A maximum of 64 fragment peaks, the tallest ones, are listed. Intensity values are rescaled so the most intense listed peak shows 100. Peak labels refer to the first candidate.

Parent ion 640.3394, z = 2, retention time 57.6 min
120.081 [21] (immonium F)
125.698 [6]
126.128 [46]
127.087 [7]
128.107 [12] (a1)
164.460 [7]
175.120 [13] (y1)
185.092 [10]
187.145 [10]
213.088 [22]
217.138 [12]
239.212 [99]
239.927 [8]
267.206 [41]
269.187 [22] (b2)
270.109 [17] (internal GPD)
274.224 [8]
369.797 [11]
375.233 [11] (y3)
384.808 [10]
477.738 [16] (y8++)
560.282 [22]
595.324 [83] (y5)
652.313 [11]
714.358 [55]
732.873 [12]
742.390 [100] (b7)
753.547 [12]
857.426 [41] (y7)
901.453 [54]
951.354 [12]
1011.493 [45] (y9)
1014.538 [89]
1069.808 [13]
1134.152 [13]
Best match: [+42.0106]-ILGPDFGYVTR
Estimated probability: 80%
Competing matches: [+42.0106]-LLGPDFGYVTR (20%)
Leucine and isoleucine cannot be told apart here.
Measured neutral mass: 1278.664 Da

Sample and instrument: The sample originates from Homo sapiens. Peptides were generated by digestion with trypsin. Frag. method: HCD.